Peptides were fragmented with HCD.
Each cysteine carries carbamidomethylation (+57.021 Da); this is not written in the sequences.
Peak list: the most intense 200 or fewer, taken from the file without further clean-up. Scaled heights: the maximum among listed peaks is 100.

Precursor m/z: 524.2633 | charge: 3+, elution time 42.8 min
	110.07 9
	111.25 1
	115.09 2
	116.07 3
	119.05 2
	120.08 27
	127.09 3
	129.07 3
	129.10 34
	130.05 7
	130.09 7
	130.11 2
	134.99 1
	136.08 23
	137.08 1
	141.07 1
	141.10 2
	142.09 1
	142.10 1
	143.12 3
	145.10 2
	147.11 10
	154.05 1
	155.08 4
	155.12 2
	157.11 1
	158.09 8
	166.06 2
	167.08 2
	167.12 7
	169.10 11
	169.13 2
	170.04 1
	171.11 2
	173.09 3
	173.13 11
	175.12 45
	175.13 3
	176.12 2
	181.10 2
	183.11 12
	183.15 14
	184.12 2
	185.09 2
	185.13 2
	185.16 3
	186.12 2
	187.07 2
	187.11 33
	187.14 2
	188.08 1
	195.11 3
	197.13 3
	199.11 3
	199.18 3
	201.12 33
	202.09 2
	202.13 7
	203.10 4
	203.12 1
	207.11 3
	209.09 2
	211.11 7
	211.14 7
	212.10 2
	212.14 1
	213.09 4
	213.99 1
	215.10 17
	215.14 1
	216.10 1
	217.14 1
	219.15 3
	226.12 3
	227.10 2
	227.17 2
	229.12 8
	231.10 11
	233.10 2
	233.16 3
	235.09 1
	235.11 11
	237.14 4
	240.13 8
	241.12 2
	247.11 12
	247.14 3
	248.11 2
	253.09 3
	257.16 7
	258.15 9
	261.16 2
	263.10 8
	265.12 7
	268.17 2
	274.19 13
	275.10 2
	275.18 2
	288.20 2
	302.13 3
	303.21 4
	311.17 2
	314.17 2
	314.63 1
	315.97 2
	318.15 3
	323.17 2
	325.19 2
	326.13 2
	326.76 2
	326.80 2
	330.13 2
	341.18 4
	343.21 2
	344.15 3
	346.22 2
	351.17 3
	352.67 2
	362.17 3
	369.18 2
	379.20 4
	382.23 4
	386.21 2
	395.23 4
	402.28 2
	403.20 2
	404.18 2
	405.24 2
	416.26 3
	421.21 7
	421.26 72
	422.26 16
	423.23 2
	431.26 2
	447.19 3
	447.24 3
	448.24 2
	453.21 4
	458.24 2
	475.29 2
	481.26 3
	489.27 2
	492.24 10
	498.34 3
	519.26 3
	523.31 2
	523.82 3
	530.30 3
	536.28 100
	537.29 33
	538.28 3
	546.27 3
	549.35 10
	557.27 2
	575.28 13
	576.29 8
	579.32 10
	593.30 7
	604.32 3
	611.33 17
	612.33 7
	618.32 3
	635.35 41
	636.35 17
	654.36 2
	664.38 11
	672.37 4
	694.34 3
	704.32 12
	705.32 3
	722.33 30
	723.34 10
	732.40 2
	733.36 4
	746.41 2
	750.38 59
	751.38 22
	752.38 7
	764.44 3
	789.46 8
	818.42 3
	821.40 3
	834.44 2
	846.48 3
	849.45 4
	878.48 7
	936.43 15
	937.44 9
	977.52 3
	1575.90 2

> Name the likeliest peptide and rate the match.
1. KEYATEVDVDFVR, 99%

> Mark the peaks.
120.08 (imm. F); 136.08 (imm. Y); 137.08 (imm. Y 13C); 145.10 (internal AT-CO); 155.08 (internal AT-H2O); 157.11 (y1-H2O+); 158.09 (y1-NH3+); 173.09 (internal AT); 175.12 (y1+); 176.12 (y1+ 13C); 187.11 (internal VD-CO); 201.12 (internal EV-CO); 202.13 (internal EV-CO 13C); 203.10 (internal TE-CO); 207.11 (internal YA-CO); 211.11 (b3++); 213.09 (internal TE-H2O); 215.10 (internal VD); 216.10 (internal VD 13C); 219.15 (internal FV-CO); 229.12 (internal EV); 231.10 (internal TE); 235.11 (internal YA); 240.13 (b2-H2O+); 241.12 (b2-NH3+); 247.14 (internal FV); 257.16 (y2-NH3+); 258.15 (b2+); 263.10 (internal DF); 274.19 (y2+); 302.13 (internal ATE); 314.17 (internal VDV); 330.13 (internal DVD); 352.67 (b6-H2O++); 362.17 (internal VDF); 403.20 (b3-H2O+); 404.18 (b3-NH3+); 421.21 (b3+); 421.26 (y3+); 422.26 (y3+ 13C); 492.24 (b4+); 519.26 (y4-NH3+); 536.28 (y4+); 537.29 (y4+ 13C); 575.28 (b5-H2O+); 593.30 (b5+); 618.32 (y5-NH3+); 635.35 (y5+); 636.35 (y5+ 13C); 694.34 (a6+); 704.32 (b6-H2O+); 705.32 (b6-H2O+ 13C); 722.33 (b6+); 723.34 (b6+ 13C); 750.38 (y6+); 751.38 (y6+ 13C); 752.38 (y6+ 13C2); 849.45 (y7+); 936.43 (b8+); 937.44 (b8+ 13C)

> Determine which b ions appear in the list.
b2, b3, b4, b5, b6 and b8.

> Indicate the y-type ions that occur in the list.
y1, y2, y3, y4, y5, y6 and y7.

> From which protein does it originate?
AP-1 complex subunit beta-1 (AP1B1, Q10567), residues 359 to 371; it is shared, with other genes numbering 1.

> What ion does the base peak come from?
You are looking at y4+ at m/z 536.28, which corresponds to the last 4 residues (DFVR), charge 1+.